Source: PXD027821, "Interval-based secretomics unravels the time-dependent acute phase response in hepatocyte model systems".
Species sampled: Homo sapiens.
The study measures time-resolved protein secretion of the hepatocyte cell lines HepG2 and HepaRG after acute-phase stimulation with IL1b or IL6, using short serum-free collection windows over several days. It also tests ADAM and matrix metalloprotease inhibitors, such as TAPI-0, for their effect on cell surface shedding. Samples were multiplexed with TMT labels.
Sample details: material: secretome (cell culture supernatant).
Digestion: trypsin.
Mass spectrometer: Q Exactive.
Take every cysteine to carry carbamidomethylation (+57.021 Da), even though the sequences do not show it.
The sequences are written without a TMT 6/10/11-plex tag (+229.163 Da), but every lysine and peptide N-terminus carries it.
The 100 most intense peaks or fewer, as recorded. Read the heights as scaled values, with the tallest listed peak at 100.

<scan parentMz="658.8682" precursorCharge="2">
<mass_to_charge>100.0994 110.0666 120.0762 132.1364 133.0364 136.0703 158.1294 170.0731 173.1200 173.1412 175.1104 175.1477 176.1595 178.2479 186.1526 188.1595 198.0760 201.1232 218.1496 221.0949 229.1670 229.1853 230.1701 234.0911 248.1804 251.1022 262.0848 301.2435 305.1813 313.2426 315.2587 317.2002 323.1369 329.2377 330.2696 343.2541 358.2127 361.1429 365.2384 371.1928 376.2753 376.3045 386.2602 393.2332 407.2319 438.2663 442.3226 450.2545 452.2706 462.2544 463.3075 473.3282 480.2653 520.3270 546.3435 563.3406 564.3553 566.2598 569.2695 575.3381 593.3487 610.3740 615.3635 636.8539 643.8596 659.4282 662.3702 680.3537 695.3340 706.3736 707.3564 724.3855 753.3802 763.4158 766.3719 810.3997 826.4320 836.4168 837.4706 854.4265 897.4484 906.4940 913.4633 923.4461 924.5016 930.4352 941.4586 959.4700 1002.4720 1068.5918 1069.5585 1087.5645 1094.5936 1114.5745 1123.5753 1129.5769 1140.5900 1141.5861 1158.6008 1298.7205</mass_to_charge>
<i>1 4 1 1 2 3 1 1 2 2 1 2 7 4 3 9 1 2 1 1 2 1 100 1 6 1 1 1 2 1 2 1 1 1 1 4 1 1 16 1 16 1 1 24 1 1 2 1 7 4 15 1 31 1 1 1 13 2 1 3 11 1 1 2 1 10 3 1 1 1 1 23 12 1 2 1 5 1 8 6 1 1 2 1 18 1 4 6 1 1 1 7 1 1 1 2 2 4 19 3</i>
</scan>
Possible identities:
#1 YSICTSK, near certain, 99%
Modifications: only the fixed ones
Calculated monoisotopic mass: 1315.7212 Da
Precursor mass error: +0.5 ppm
Matched intensity: 67%
Species: Homo sapiens
Neutral mass: 1315.722 Da
Assigned peaks: 230.1701 = intact tag | 480.2653 = b2 | 393.2332 = b1 | 724.3855 = y4 | 924.5016 = y6 | 376.2753 = y1 | 365.2384 = a1 | 463.3075 = y2 | 564.3553 = y3 | 753.3802 = b4 | 593.3487 = b3 | 837.4706 = y5 | 452.2706 = a2 | 854.4265 = b5 | 826.4320 = a5 | 462.2544 = b2-H2O | 941.4586 = b6 | 575.3381 = b3-H2O | 913.4633 = a6 | 201.1232 = SI internal | 706.3736 = y4-H2O | 906.4940 = y6-H2O | 546.3435 = y3-H2O | 923.4461 = b6-H2O | 707.3564 = y4-NH3 | 262.0848 = CT internal | 234.0911 = CT-CO internal | 836.4168 = b5-H2O